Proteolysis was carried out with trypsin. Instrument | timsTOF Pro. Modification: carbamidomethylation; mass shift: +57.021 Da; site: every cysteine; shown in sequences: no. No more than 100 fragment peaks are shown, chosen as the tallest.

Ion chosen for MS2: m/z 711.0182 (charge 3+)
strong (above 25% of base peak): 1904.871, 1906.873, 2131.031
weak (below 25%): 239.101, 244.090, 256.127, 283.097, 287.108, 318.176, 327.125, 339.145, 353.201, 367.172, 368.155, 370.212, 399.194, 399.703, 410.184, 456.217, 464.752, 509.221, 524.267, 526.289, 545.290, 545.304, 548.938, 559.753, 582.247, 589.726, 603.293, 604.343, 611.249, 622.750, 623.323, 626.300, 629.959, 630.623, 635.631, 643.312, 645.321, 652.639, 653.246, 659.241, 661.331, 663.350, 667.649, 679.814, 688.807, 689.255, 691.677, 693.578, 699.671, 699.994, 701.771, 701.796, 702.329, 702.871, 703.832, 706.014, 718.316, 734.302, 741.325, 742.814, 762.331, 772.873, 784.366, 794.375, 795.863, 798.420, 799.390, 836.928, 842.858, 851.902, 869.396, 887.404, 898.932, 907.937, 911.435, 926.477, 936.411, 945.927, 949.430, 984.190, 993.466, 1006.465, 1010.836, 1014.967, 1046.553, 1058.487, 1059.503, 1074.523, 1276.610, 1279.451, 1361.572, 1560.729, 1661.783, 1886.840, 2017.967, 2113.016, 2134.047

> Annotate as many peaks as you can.
- y3 +NGK, 318.18
- y5 +LN, 545.30
- y7^2 +HD, 399.19
- y8 +N, 911.44
- y8^2, 456.22
- y9 +F, 1058.49
- y10^2 +F, 603.29
- y11 +A, 1276.61
- y13 +HF, 1560.73
- y14 +T, 1661.78
- y16 +NE, 1904.87
- y16^3, 635.63
- y17 +I, 2017.97
- b8, 926.48
- y6-NH3, 643.31
- y12-NH3^2, 703.83
- y15-NH3^2, 887.40
- y16-H2O, 1886.84
- b15-NH3^2, 898.93
- parent, 2131.03
- int. ETH, 368.16

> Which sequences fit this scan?
IINETHFAFFNHDLNNGK
Assignment confidence: 99%